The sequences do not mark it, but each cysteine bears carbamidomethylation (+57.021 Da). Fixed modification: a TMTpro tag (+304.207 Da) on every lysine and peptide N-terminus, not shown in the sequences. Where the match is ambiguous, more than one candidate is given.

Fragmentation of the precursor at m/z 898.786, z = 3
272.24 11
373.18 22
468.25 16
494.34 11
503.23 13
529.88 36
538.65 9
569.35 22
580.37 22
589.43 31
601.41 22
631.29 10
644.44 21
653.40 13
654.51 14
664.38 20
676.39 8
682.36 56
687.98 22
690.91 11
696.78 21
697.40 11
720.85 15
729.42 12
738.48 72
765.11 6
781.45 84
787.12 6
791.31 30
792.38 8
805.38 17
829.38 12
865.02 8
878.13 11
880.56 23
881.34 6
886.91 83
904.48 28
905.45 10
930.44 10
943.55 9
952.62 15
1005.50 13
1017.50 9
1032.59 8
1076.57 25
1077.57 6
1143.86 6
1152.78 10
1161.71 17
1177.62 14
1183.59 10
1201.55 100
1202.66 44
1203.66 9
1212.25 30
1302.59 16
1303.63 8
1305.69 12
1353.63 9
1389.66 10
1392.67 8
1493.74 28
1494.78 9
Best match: EEIEVTATQSTPSLLCEETPR - near certain
Chemical formula: C107[13C]7H189N27[15N]2O43S; Calculated monoisotopic mass: 2693.3390 Da; Bonds covered: 13 of 20; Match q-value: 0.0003; Taxon: Rattus norvegicus
Fragment matches: 272.24 = y2, 373.18 = y3, 589.43 = b8^2+, 601.41 = y10^2+, 631.29 = y5, 676.39 = b3, 687.98 = b10-H2O^2+, 696.78 = b10^2+, 738.48 = b11-H2O^2+, 787.12 = b12-H2O^2+, 791.31 = y6, 792.38 = y6 iso1, 805.38 = b4, 886.91 = b14-H2O^2+ or y16-H2O^2+, 904.48 = b5 or y7, 943.55 = b15-H2O^2+, 952.62 = b15^2+, 1005.50 = b6, 1017.50 = y8, 1032.59 = b16^2+, 1076.57 = b7, 1077.57 = b7 iso1, 1152.78 = b18-H2O^2+, 1161.71 = b18^2+, 1177.62 = b8, 1183.59 = y10-H2O, 1201.55 = y10, 1202.66 = y10 iso1, 1212.25 = b19^2+, 1302.59 = y11, 1303.63 = y11 iso1, 1305.69 = b9, 1389.66 = y12, 1392.67 = b10, 1493.74 = b11, 1494.78 = b11 iso1

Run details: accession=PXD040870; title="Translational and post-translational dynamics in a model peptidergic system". The sample was prepared from Rattus norvegicus. Conditions of this sample: strain: Sprague Dawley; material: supraoptic nucleus (neuronal cell bodies); group: treatments mixed within TMT plex: control and 48 h water deprivation; fraction: 12. enzyme=trypsin. Instrument: Orbitrap Fusion Lumos (fragmentation by CID). Fragment masses are of low resolution, good to about 0.5 m/z.